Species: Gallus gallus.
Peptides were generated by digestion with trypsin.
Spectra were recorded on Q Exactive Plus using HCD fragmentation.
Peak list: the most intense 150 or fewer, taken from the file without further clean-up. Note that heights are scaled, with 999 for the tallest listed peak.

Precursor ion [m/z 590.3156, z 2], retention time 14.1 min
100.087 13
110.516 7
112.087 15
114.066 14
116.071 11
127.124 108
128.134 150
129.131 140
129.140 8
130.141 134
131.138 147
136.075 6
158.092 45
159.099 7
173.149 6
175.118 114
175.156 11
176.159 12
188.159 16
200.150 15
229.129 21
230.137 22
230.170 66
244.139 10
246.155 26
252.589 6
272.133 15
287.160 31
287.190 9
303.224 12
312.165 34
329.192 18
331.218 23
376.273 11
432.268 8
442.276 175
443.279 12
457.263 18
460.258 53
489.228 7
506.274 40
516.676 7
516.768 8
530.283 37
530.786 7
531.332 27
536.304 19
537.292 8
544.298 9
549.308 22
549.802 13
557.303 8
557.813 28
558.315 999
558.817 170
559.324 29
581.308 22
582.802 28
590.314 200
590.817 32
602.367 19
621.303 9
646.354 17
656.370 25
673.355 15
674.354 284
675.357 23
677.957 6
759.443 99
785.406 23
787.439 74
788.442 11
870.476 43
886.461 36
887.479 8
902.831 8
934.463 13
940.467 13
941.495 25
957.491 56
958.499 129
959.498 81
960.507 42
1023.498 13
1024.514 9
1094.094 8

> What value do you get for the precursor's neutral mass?
1178.617 Da = 2 × (m/z − 1.00728).

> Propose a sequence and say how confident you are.
(+229.16)-TEVDIM(+15.99)AR (confidence 99%)

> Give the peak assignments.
[(558.315, "parent-CH4SO++"), (674.354, "b4"), (590.314, "parent++"), (442.276, "y4-CH4SO"), (558.817, "parent-CH4SO++ isotope"), (128.134, "tag reporter"), (131.138, "tag reporter"), (129.131, "tag reporter"), (130.141, "tag reporter"), (175.118, "y1"), (127.124, "tag reporter"), (759.443, "a5"), (787.439, "b5"), (230.170, "cleaved tag"), (460.258, "b2"), (158.092, "y1-NH3"), (870.476, "b6-CH4SO"), (506.274, "y4"), (590.817, "parent++ isotope"), (531.332, "a3"), (246.155, "y2"), (656.370, "y6-CH4SO"), (331.218, "b1"), (675.357, "b4 isotope"), (581.308, "parent-H2O++"), (229.129, "y2-NH3"), (329.192, "y3-CH4SO"), (646.354, "a4"), (112.087, "Imm-R-NH3"), (934.463, "b6"), (443.279, "y4-CH4SO isotope"), (303.224, "a1"), (788.442, "b5 isotope"), (621.303, "y5"), (557.303, "y5-CH4SO"), (129.140, "tag reporter"), (432.268, "a2")]

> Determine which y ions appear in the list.
y1, y2, y4 and y5.